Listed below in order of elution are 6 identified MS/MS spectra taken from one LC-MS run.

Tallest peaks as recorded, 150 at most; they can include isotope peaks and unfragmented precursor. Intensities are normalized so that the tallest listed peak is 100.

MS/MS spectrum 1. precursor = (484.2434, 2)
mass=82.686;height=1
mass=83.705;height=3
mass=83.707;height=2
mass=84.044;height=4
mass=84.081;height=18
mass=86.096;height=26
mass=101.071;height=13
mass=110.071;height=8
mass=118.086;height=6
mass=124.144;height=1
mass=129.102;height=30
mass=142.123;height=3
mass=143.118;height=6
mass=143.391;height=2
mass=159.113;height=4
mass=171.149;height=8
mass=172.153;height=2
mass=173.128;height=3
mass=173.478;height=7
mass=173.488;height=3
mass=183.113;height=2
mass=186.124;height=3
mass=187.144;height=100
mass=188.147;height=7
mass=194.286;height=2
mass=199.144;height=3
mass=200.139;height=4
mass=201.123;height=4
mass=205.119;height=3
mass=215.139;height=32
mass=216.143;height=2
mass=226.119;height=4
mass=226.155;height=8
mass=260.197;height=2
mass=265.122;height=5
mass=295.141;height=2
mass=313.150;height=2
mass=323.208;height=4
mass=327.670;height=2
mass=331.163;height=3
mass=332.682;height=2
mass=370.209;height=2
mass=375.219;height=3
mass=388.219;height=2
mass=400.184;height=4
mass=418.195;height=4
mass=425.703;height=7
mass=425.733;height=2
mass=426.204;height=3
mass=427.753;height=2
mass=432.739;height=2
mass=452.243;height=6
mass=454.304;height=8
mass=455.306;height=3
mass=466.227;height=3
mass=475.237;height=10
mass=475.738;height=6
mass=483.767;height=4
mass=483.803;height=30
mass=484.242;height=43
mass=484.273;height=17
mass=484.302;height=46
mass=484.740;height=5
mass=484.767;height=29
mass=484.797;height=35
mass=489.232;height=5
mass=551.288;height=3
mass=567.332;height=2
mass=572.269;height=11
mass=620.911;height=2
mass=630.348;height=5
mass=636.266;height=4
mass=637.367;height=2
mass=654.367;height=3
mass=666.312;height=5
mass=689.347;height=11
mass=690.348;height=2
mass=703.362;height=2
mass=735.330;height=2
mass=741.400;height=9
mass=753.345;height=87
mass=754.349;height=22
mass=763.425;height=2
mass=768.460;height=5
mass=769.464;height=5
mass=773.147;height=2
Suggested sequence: TLSDKSAM(+15.99)V [secure, 98%]
Formula: C39H70N10O16S
Mass error: +3.1 ppm
Peak annotations: 84.081 (immonium K-NH3), 86.096 (immonium L/I), 118.086 (y1), 187.144 (a2), 188.147 (a2 iso1), 201.123 (y2-CH4SO), 215.139 (b2), 216.143 (b2 iso1), 265.122 (y2), 313.150 (internal SDK-H2O), 331.163 (internal SDK), 418.195 (internal SDKS), 425.703 (b8²⁺), 426.204 (b8²⁺ iso1), 452.243 (precursor-CH4SO²⁺), 475.237 (precursor-H2O²⁺), 475.738 (precursor-H2O²⁺ iso1), 484.242 (precursor²⁺), 484.740 (precursor²⁺ iso1), 551.288 (y5), 666.312 (y6), 689.347 (y7-CH4SO), 690.348 (y7-CH4SO iso1), 703.362 (b7), 735.330 (y7-H2O), 753.345 (y7), 754.349 (y7 iso1)

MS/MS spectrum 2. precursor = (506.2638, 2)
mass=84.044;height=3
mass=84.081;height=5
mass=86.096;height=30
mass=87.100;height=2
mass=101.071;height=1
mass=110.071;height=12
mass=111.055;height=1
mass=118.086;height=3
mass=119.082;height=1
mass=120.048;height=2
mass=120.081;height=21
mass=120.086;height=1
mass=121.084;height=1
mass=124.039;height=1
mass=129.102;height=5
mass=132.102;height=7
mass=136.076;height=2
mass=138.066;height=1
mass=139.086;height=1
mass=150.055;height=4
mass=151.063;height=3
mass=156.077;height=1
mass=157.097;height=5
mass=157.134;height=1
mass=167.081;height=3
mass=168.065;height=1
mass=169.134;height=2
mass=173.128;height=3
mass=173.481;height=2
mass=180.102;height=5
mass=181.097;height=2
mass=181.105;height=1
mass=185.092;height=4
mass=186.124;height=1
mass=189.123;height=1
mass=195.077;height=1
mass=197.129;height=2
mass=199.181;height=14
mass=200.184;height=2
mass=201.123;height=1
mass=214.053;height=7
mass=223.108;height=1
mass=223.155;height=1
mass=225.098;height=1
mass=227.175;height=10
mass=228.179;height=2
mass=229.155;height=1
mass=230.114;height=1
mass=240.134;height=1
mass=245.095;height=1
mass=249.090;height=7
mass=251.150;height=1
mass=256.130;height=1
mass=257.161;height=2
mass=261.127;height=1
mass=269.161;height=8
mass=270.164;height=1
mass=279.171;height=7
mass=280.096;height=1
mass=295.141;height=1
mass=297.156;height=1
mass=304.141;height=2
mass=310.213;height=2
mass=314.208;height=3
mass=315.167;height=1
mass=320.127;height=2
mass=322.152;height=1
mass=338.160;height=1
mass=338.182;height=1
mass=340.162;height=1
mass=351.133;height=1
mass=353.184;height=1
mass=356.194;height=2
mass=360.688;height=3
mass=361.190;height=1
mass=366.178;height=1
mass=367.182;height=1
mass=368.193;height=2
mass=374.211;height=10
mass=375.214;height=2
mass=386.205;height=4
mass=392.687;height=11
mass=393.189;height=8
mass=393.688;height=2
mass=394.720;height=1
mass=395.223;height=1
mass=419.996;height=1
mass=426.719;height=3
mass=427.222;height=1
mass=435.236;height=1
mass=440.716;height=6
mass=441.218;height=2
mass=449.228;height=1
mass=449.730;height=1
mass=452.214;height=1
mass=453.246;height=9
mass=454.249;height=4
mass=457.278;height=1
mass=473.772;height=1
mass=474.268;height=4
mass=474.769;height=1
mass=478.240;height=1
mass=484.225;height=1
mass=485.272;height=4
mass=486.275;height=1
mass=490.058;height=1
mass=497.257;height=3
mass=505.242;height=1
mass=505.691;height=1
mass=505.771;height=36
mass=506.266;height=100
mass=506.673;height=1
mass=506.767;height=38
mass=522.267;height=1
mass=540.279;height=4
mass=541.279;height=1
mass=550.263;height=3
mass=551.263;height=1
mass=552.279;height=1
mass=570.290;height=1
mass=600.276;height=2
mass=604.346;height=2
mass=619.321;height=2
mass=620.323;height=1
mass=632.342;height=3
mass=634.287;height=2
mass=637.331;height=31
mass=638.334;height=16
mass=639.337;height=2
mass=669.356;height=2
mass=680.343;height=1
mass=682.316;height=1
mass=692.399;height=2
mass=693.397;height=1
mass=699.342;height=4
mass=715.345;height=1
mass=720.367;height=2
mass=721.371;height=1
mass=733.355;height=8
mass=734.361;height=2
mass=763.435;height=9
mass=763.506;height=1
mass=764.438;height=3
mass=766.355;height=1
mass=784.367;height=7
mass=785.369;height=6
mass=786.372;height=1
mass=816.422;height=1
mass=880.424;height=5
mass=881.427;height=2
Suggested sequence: TM(+15.99)AGKEVFL [secure, 99%]
Formula: C45H74N10O14S
Mass error: +2.3 ppm
Peak annotations: 84.044 (immonium E-H2O), 84.081 (immonium K-NH3), 86.096 (immonium L/I), 87.100 (immonium L/I iso1), 120.081 (immonium F), 121.084 (immonium F iso1), 132.102 (y1), 185.092 (b2-CH4SO), 249.090 (b2), 256.130 (b3-CH4SO), 257.161 (internal AGK), 279.171 (y2), 297.156 (internal GKE-H2O), 315.167 (internal GKE), 320.127 (b3), 386.205 (internal AGKE), 440.716 (b8²⁺), 441.218 (b8²⁺ iso1), 497.257 (precursor-H2O²⁺), 506.266 (precursor²⁺), 506.767 (precursor²⁺ iso1), 570.290 (b6-CH4SO), 634.287 (b6), 669.356 (b7-CH4SO), 692.399 (y6), 693.397 (y6 iso1), 715.345 (b7-H2O), 733.355 (b7), 734.361 (b7 iso1), 763.435 (y7), 764.438 (y7 iso1), 816.422 (b8-CH4SO), 880.424 (b8), 881.427 (b8 iso1)
Probably mixed in: LLM(+15.99)PSPSHL (2+, m/z 505.77): 227.175 (b2), 269.161 (y2), 356.194 (y3), 374.211 (b3), 453.246 (y4), 540.279 (y5), 637.331 (y6), 784.367 (y7)

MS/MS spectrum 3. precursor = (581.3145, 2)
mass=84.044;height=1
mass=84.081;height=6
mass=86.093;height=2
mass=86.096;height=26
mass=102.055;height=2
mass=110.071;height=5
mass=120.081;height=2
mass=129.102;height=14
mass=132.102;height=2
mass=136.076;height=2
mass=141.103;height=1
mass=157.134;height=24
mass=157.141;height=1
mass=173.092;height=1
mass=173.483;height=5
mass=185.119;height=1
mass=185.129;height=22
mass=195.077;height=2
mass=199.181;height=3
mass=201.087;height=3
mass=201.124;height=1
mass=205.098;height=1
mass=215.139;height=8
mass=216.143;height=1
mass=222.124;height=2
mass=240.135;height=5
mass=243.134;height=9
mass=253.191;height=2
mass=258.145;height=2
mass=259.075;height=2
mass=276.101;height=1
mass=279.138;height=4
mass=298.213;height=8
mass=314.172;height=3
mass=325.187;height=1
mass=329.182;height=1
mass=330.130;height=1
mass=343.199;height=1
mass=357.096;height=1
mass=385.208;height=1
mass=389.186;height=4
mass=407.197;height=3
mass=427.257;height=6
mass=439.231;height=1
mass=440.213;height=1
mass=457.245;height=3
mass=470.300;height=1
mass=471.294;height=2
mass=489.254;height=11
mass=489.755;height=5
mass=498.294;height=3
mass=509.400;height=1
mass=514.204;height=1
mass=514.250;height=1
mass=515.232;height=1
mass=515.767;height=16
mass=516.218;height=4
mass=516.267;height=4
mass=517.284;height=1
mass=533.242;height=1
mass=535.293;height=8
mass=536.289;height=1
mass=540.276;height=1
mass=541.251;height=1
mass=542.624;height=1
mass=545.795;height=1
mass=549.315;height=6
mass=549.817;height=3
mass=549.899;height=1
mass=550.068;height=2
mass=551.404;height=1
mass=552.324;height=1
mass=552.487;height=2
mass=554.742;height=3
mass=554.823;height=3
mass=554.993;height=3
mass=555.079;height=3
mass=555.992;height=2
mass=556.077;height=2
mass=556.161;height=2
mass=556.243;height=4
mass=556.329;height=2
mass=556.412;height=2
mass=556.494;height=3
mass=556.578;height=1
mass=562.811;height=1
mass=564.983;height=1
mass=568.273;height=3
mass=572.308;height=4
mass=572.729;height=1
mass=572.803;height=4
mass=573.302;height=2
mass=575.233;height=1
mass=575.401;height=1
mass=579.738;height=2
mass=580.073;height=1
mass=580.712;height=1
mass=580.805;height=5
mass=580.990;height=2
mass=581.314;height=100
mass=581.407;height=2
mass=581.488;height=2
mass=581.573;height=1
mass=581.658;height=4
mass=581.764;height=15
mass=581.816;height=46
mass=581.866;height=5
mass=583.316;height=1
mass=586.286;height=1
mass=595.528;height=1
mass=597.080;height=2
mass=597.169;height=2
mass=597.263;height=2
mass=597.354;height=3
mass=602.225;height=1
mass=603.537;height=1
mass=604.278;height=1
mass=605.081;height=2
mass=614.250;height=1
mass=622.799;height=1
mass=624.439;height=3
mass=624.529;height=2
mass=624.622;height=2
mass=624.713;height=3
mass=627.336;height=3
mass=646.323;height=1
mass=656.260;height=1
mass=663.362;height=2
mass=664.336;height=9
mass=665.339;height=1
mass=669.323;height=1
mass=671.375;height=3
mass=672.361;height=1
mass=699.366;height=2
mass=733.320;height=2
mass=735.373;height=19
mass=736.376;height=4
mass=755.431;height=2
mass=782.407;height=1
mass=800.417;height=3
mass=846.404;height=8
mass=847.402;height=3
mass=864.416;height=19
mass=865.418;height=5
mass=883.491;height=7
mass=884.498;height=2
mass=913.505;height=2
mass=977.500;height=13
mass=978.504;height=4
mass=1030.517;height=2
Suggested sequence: ALLEAEKQM(+15.99)L [secure, 99%]
Formula: C50H88N12O17S
Mass error: +2.9 ppm
Peak annotations: 84.044 (immonium E-H2O), 84.081 (immonium K-NH3), 86.096 (immonium L/I), 102.055 (immonium E), 132.102 (y1), 157.134 (a2), 173.092 (internal EA-CO), 185.129 (b2), 201.087 (internal EA), 215.139 (y2-CH4SO), 216.143 (y2-CH4SO iso1), 240.135 (internal EK-H2O), 243.134 (internal LE), 258.145 (internal EK), 276.101 (internal QM(+15.99)), 279.138 (y2), 298.213 (b3), 314.172 (internal LEA), 329.182 (internal AEK), 330.130 (internal EAE), 343.199 (y3-CH4SO), 389.186 (y3-H2O), 407.197 (y3), 427.257 (b4), 457.245 (internal AEKQ), 470.300 (a5), 471.294 (y4-CH4SO), 489.254 (y8²⁺), 489.755 (y8²⁺ iso1), 498.294 (b5), 515.767 (b9²⁺), 516.267 (b9²⁺ iso1), 517.284 (y4-H2O), 533.242 (internal EKQM(+15.99)), 535.293 (y4), 545.795 (y9²⁺), 549.315 (precursor-CH4SO²⁺), 549.817 (precursor-CH4SO²⁺ iso1), 572.308 (precursor-H2O²⁺), 572.803 (precursor-NH3²⁺), 573.302 (precursor-NH3²⁺ iso1), 581.314 (precursor²⁺), 627.336 (b6), 646.323 (y5-H2O), 664.336 (y5), 665.339 (y5 iso1), 671.375 (y6-CH4SO), 735.373 (y6), 736.376 (y6 iso1), 755.431 (b7), 800.417 (y7-CH4SO), 846.404 (y7-H2O), 847.402 (y7-H2O iso1), 864.416 (y7), 865.418 (y7 iso1), 883.491 (b8), 884.498 (b8 iso1), 913.505 (y8-CH4SO), 977.500 (y8), 978.504 (y8 iso1), 1030.517 (b9)

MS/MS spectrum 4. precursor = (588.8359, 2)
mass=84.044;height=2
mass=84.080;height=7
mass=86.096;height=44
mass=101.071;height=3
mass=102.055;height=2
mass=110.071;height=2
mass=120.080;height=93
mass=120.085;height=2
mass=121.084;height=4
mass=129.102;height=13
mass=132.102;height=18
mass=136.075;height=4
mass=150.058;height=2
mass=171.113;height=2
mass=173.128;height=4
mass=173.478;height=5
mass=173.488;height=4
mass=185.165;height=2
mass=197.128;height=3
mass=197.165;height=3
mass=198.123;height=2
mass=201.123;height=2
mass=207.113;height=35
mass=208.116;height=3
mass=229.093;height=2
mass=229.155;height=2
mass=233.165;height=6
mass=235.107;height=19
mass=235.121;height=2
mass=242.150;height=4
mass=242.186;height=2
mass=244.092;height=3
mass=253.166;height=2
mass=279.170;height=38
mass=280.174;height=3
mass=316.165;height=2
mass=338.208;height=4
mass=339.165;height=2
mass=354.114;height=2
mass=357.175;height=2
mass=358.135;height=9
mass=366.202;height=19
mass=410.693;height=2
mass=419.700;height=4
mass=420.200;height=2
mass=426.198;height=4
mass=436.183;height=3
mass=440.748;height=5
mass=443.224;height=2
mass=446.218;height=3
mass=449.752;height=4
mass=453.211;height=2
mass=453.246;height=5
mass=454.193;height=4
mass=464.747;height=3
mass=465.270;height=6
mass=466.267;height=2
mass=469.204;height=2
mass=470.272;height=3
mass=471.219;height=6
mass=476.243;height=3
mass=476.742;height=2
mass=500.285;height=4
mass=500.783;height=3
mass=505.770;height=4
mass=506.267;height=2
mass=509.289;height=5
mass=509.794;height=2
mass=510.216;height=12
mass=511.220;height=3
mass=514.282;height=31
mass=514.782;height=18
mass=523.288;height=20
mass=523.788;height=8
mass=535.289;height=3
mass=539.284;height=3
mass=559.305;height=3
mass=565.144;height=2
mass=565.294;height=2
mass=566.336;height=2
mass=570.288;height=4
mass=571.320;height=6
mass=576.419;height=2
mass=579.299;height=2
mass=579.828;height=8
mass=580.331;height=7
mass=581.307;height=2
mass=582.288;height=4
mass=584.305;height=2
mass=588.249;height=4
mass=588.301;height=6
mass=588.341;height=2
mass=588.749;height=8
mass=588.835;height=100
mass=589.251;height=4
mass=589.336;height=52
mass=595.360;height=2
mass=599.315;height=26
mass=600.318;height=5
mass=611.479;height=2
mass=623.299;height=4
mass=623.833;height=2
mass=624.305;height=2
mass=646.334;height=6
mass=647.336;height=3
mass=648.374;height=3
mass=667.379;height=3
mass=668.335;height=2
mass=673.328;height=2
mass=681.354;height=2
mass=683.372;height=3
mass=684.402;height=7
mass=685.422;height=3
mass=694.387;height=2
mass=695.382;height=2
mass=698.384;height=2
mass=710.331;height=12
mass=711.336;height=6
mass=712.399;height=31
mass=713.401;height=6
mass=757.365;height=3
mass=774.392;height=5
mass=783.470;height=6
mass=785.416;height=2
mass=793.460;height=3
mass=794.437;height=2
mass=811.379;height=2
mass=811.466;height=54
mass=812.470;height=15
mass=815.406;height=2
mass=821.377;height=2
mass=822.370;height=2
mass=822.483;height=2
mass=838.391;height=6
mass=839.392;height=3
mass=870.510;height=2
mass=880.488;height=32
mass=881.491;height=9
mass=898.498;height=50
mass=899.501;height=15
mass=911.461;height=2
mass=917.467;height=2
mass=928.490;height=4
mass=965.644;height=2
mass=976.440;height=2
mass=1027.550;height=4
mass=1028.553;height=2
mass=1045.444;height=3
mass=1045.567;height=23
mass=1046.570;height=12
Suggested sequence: KLGGNEIVSFL [secure, 99%]
Formula: C54H89N13O16
Mass error: +1.9 ppm
Peak annotations: 84.044 (immonium E-H2O), 84.080 (immonium K-NH3), 86.096 (immonium L/I), 102.055 (immonium E), 120.080 (immonium F), 121.084 (immonium F iso1), 132.102 (y1), 171.113 (internal LG), 207.113 (internal SF-CO), 208.116 (internal SF-CO iso1), 229.093 (internal GGN), 235.107 (internal SF), 242.186 (b2), 244.092 (internal NE), 279.170 (y2), 280.174 (y2 iso1), 339.165 (internal NEI-H2O), 357.175 (internal NEI), 358.135 (internal GGNE), 366.202 (y3), 440.748 (b9-H2O²⁺), 449.752 (b9²⁺), 453.246 (b5-NH3), 465.270 (y4), 470.272 (b5), 514.282 (b10-H2O²⁺), 514.782 (b10-H2O²⁺ iso1), 523.288 (b10²⁺), 523.788 (b10²⁺ iso1), 571.320 (a6), 579.828 (precursor-H2O²⁺), 580.331 (precursor-H2O²⁺ iso1), 581.307 (b6-H2O), 582.288 (b6-NH3), 588.835 (precursor²⁺), 589.336 (precursor²⁺ iso1), 599.315 (b6), 600.318 (b6 iso1), 684.402 (a7), 694.387 (b7-H2O), 712.399 (b7), 713.401 (b7 iso1), 783.470 (a8), 793.460 (b8-H2O), 794.437 (b8-NH3), 811.466 (b8), 812.470 (b8 iso1), 880.488 (b9-H2O), 881.491 (b9-H2O iso1), 898.498 (b9), 899.501 (b9 iso1), 917.467 (y9-H2O), 1027.550 (b10-H2O), 1028.553 (b10-H2O iso1), 1045.567 (b10), 1046.570 (b10 iso1)

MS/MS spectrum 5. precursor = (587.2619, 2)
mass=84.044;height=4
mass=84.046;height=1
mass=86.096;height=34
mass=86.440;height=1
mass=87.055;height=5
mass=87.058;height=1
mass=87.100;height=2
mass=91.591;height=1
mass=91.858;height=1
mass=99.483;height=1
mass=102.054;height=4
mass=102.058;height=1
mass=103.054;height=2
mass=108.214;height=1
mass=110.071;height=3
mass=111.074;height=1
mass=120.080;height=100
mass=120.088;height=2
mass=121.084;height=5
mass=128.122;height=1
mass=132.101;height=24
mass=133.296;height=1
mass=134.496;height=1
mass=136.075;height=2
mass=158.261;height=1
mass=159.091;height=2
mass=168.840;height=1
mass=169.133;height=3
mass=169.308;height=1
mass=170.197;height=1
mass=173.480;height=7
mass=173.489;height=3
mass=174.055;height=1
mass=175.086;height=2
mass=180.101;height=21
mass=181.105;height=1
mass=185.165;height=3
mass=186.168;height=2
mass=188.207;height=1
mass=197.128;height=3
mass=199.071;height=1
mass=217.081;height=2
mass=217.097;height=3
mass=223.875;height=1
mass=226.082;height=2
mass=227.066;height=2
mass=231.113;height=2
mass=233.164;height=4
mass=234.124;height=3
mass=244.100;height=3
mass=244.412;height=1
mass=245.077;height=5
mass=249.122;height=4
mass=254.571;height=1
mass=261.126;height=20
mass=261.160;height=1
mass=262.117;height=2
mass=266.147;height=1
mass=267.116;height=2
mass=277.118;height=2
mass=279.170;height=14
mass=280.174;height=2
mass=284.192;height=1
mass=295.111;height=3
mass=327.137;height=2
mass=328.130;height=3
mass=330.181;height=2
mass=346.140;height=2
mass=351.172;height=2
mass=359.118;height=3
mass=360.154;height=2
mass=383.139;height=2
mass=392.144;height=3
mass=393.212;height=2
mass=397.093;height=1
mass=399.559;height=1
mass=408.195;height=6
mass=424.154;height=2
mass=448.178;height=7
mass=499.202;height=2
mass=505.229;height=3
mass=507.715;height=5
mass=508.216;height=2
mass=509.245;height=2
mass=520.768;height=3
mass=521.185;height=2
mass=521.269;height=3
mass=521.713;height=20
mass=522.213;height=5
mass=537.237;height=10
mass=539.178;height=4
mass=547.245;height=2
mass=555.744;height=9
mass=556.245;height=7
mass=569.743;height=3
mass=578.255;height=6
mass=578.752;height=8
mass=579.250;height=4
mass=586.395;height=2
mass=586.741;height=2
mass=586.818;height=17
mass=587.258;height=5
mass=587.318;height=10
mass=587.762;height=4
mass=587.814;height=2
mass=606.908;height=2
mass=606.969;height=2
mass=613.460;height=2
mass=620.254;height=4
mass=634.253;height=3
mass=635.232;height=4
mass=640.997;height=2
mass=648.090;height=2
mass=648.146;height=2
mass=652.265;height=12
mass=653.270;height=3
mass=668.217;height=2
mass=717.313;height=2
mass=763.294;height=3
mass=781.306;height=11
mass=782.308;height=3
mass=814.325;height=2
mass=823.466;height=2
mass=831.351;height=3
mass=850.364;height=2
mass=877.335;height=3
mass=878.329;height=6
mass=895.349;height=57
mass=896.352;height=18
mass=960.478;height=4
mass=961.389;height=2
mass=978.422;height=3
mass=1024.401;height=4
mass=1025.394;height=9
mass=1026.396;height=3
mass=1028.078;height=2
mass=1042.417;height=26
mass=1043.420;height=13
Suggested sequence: LM(+15.99)FEDENFI [secure, 99%]
Formula: C53H76N10O18S
Mass error: +2.8 ppm
Peak annotations: 84.044 (immonium E-H2O), 86.096 (immonium L/I), 87.055 (immonium N), 102.054 (immonium E), 120.080 (immonium F), 121.084 (immonium F iso1), 132.101 (y1), 197.128 (b2-CH4SO), 217.081 (internal ED-CO), 227.066 (internal ED-H2O), 234.124 (internal NF-CO), 245.077 (internal ED), 249.122 (internal FE-CO), 261.126 (b2), 261.160 (y2-H2O), 262.117 (internal NF), 267.116 (internal M(+15.99)F-CO), 277.118 (internal FE), 279.170 (y2), 280.174 (y2 iso1), 295.111 (internal M(+15.99)F), 359.118 (internal DEN), 392.144 (internal FED), 393.212 (y3), 408.195 (b3), 424.154 (internal M(+15.99)FE), 505.229 (y4-NH3), 509.245 (a4), 521.185 (internal FEDE), 537.237 (b4), 539.178 (internal M(+15.99)FED), 578.255 (precursor-H2O²⁺), 578.752 (precursor-NH3²⁺), 579.250 (precursor-NH3²⁺ iso1), 587.258 (precursor²⁺), 587.762 (precursor²⁺ iso1), 620.254 (y5-NH3), 634.253 (b5-H2O), 652.265 (b5), 653.270 (b5 iso1), 717.313 (b6-CH4SO), 763.294 (b6-H2O), 781.306 (b6), 782.308 (b6 iso1), 831.351 (b7-CH4SO), 877.335 (b7-H2O), 878.329 (b7-NH3), 895.349 (b7), 896.352 (b7 iso1), 978.422 (b8-CH4SO), 1024.401 (b8-H2O), 1025.394 (b8-NH3), 1026.396 (b8-NH3 iso1), 1042.417 (b8), 1043.420 (b8 iso1)

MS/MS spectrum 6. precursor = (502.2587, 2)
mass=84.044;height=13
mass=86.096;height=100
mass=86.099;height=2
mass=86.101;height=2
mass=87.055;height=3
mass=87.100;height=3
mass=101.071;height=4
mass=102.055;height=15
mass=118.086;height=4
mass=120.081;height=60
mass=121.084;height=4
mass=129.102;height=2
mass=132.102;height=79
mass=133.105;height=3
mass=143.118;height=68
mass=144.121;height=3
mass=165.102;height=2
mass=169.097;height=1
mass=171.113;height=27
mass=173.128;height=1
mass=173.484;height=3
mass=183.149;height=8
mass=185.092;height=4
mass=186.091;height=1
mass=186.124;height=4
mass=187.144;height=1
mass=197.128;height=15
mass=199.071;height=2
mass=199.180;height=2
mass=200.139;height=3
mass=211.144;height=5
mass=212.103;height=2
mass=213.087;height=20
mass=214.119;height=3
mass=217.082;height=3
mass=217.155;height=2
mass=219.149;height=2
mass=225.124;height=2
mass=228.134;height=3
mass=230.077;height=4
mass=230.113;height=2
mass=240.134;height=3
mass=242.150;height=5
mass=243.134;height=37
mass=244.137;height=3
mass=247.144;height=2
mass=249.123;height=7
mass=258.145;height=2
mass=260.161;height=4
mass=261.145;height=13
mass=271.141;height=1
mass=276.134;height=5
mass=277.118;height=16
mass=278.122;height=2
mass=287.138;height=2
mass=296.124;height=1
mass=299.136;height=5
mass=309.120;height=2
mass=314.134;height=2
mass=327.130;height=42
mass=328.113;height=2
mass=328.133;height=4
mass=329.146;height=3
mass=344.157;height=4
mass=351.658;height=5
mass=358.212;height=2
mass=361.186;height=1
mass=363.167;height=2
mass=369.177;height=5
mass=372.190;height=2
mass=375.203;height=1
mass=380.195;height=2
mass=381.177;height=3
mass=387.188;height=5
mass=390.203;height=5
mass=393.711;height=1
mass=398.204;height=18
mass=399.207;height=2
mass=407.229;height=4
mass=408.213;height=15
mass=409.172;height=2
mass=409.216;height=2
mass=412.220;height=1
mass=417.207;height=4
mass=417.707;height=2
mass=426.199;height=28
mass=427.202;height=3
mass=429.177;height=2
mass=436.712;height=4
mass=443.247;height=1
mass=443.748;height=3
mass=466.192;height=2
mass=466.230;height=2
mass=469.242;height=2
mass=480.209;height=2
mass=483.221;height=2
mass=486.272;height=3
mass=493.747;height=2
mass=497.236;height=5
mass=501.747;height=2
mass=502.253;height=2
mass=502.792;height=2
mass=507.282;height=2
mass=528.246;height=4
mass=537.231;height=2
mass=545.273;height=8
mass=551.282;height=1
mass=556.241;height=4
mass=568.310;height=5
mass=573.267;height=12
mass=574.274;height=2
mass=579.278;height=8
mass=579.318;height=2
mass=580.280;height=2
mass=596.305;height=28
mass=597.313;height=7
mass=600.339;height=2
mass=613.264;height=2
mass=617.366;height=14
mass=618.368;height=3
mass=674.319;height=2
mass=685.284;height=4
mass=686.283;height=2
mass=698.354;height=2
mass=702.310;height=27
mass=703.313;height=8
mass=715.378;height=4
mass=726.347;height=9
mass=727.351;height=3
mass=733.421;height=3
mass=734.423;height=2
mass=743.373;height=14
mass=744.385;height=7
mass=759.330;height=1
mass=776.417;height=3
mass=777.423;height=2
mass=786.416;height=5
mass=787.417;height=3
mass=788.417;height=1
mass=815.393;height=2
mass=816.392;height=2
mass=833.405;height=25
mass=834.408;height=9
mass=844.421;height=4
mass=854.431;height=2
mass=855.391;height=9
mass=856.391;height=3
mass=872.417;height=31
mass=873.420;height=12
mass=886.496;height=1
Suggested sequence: GLPDNVFEL [secure, 99%]
Formula: C46H70N10O15
Mass error: +0.6 ppm
Peak annotations: 84.044 (immonium E-H2O), 86.096 (immonium L/I), 87.055 (immonium N), 102.055 (immonium E), 120.081 (immonium F), 121.084 (immonium F iso1), 132.102 (y1), 133.105 (y1 iso1), 143.118 (a2), 144.121 (a2 iso1), 171.113 (b2), 183.149 (internal LP-CO), 185.092 (internal PD-CO), 186.124 (internal NV-CO), 211.144 (internal LP), 213.087 (internal PD), 214.119 (internal NV), 219.149 (internal VF-CO), 230.077 (internal DN), 243.134 (y2-H2O), 244.137 (y2-H2O iso1), 247.144 (internal VF), 249.123 (internal FE-CO), 261.145 (y2), 277.118 (internal FE), 278.122 (internal FE iso1), 327.130 (internal PDN), 328.133 (internal PDN iso1), 329.146 (internal DNV), 361.186 (internal NVF), 390.203 (y3-H2O), 408.213 (y3), 409.216 (y3 iso1), 426.199 (internal PDNV), 427.202 (internal PDNV iso1), 469.242 (a5), 480.209 (b5-NH3), 493.747 (precursor-NH3²⁺), 497.236 (b5), 507.282 (y4), 568.310 (a6), 573.267 (internal PDNVF), 574.274 (internal PDNVF iso1), 579.278 (b6-NH3), 580.280 (b6-NH3 iso1), 596.305 (b6), 597.313 (b6 iso1), 702.310 (internal PDNVFE), 703.313 (internal PDNVFE iso1), 715.378 (a7), 726.347 (b7-NH3), 727.351 (b7-NH3 iso1), 743.373 (b7), 815.393 (y7-H2O), 816.392 (y7-H2O iso1), 833.405 (y7), 834.408 (y7 iso1), 844.421 (a8), 855.391 (b8-NH3), 856.391 (b8-NH3 iso1), 872.417 (b8), 873.420 (b8 iso1)

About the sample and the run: The sample is from Homo sapiens. Recorded for this sample: run type: fraction series; strain: SK-N-MC expressing HLA-A*02:01; material: cells; health: Ewing sarcoma; treatment: interferon gamma; dose: 100 IU/mL; time: 24 h; extract: HLA class I peptides (bb7.2 immunoprecipitation); fraction: 2. Take into account that no protease digestion was applied to these peptides. Spectra were recorded on Orbitrap Fusion using HCD fragmentation.